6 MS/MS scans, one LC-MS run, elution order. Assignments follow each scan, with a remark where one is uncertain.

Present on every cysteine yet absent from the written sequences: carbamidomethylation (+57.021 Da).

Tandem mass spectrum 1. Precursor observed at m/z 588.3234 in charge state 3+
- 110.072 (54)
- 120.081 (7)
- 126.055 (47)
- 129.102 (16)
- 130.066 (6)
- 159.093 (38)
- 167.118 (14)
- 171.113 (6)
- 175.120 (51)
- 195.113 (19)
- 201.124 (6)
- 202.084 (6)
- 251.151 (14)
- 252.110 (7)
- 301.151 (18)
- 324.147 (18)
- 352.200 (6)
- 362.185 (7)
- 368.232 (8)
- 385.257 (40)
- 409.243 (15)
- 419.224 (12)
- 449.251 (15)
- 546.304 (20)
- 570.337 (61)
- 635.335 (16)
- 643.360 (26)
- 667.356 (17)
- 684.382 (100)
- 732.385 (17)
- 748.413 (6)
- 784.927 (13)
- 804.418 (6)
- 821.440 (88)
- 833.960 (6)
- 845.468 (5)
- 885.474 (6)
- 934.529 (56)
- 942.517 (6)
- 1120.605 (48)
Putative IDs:
* PPPTLHWLHNGQPLR | 99%
Calculated mass: 1761.9427 Da
Assignments: imm. H at 110.072, imm. W at 159.093, a2 at 167.118, y1 at 175.120, b2 at 195.113, int(LH) at 251.151, int(HN) at 252.110, int(HW) at 324.147, int(TLH) at 352.200, y3-NH3 at 368.232, y3 at 385.257, int(PPTL) at 409.243, int(PTLH) at 449.251, int(PPTLH) at 546.304, y5 at 570.337, int(PTLHW) at 635.335, b6 at 643.360, y6-NH3 at 667.356, y6 at 684.382, int(PPTLHW) at 732.385, int(PTLHWL) at 748.413, y13++ at 784.927, y7-NH3 at 804.418, y7 at 821.440, y8 at 934.529, b8 at 942.517, y9 at 1120.605

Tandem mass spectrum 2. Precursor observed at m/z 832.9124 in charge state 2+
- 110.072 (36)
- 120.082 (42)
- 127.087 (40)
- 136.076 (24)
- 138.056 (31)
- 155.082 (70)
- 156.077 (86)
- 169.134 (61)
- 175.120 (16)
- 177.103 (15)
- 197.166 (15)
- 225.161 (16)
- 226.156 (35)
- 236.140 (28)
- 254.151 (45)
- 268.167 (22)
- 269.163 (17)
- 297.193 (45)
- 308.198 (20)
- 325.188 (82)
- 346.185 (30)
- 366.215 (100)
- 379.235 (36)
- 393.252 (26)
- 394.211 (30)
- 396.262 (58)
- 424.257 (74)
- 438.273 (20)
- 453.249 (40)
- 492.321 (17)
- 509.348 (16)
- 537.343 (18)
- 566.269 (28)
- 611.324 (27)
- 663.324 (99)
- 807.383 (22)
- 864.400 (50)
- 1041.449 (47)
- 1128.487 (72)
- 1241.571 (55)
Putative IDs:
* GPVAVISGEEDSASPLH | 99%
Calculated mass: 1663.8053 Da
Assignments: imm. H at 110.072, a2 at 127.087, b2 at 155.082, y1 at 156.077, a3 at 226.156, b3-H2O at 236.140, b3 at 254.151, int(PVA) at 268.167, y2 at 269.163, a4 at 297.193, b4 at 325.188, y3 at 366.215, a5 at 396.262, b5 at 424.257, y4 at 453.249, a6 at 509.348, b6 at 537.343, y10 at 1041.449, y11 at 1128.487, y12 at 1241.571

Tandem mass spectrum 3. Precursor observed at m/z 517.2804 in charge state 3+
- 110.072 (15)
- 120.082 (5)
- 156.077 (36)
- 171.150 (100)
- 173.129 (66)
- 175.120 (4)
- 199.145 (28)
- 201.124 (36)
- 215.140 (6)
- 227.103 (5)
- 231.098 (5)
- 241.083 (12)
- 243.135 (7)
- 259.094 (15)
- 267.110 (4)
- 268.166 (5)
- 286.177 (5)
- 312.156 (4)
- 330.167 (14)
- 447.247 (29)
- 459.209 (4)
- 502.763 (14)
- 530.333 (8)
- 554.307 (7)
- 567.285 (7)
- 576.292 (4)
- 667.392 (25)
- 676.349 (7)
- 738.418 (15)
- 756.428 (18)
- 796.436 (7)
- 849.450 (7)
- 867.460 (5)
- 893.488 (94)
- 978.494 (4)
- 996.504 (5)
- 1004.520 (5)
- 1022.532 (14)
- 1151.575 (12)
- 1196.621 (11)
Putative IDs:
* VVSLEEPELRLEH | 99%
Calculated mass: 1548.8148 Da
Assignments: imm. H at 110.072, y1 at 156.077, a2 at 171.150, int(SL-CO) at 173.129, b2 at 199.145, int(SL) at 201.124, int(LE-CO) at 215.140, int(EP) at 227.103, int(EE-CO) at 231.098, int(EE-H2O) at 241.083, int(LE) at 243.135, int(EE) at 259.094, y2-H2O at 267.110, b3-H2O at 268.166, b3 at 286.177, int(SLE-H2O) at 312.156, int(SLE) at 330.167, y7++ at 447.247, int(SLEE) at 459.209, y8-H2O++ at 502.763, y4 at 554.307, y9-H2O++ at 567.285, y9++ at 576.292, y5 at 667.392, y11++ at 676.349, int(PELRLE) at 738.418, y6 at 796.436, y7 at 893.488, y8-H2O at 1004.520, y8 at 1022.532, y9 at 1151.575

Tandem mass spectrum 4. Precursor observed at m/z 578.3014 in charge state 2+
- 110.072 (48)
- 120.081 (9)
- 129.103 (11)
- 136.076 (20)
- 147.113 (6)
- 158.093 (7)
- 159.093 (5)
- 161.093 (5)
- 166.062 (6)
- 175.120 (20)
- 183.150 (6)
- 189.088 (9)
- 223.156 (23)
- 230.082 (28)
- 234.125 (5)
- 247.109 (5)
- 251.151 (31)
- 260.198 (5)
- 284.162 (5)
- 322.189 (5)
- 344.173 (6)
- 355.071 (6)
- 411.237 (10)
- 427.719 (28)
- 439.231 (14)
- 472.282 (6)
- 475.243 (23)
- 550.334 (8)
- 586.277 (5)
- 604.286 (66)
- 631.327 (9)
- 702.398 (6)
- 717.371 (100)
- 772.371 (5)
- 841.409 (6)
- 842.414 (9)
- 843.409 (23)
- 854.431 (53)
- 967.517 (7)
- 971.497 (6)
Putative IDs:
* TSIHIENWR | 99%
Calculated mass: 1154.5833 Da
Assignments: imm. H at 110.072, y1-NH3 at 158.093, imm. W at 159.093, a2 at 161.093, y1 at 175.120, b2 at 189.088, int(IH-CO) at 223.156, int(IH) at 251.151, b3-H2O at 284.162, y2-NH3 at 344.173, a4 at 411.237, y6++ at 427.719, b4 at 439.231, y3 at 475.243, y4-H2O at 586.277, y4 at 604.286, y5 at 717.371, y6 at 854.431, y7 at 967.517

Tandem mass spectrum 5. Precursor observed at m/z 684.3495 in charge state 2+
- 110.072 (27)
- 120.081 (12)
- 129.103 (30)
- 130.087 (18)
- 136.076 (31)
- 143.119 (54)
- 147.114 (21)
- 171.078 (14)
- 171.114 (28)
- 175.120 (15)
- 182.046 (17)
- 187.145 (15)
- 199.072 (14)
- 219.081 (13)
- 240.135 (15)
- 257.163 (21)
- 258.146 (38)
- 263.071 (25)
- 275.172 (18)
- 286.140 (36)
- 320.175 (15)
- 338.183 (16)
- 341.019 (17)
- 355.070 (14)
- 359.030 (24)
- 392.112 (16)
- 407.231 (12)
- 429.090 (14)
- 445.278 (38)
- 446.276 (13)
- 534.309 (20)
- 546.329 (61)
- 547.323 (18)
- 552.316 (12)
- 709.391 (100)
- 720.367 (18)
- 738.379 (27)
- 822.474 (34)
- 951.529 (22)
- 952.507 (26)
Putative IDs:
* AVDMELYTGLQK | 99%
Calculated mass: 1366.6803 Da
Assignments: y1-H2O at 129.103, y1-NH3 at 130.087, imm. Y at 136.076, a2 at 143.119, y1 at 147.114, b2 at 171.114, y2-H2O at 257.163, a3 at 258.146, y2 at 275.172, b3 at 286.140, y4 at 445.278, y5 at 546.329, y6 at 709.391, y7 at 822.474

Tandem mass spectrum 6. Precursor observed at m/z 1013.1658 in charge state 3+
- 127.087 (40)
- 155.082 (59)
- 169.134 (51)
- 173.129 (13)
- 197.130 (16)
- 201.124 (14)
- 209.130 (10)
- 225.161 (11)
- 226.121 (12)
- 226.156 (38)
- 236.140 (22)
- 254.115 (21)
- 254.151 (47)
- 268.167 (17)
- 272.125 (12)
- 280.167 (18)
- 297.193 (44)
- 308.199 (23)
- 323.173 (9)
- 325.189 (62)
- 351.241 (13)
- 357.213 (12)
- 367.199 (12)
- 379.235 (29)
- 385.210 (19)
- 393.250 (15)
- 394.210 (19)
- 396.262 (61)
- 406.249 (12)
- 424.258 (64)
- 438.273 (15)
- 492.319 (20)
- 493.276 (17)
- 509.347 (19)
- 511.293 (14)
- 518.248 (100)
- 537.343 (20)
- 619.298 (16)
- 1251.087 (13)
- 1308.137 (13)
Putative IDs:
* GPVAVISGEEDSASPLHHINHGITTPSSLD | 60%
Assignments: a2 at 127.087, b2 at 155.082, int(PV-CO) at 169.134, int(IS-CO) at 173.129, int(PV) at 197.130, int(IS) at 201.124, a3 at 226.156, b3-H2O at 236.140, int(PSS-H2O) at 254.115, b3 at 254.151, int(PVA) at 268.167, int(PSS) at 272.125, a4 at 297.193, b4 at 325.189, int(VISG) at 357.213, int(PSSL) at 385.210, a5 at 396.262, b5-H2O at 406.249, b5 at 424.258, a6 at 509.347, y5 at 518.248, b6 at 537.343, y6 at 619.298, y24++ at 1251.087

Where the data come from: The sample originates from Homo sapiens. Fragmentation technique: HCD.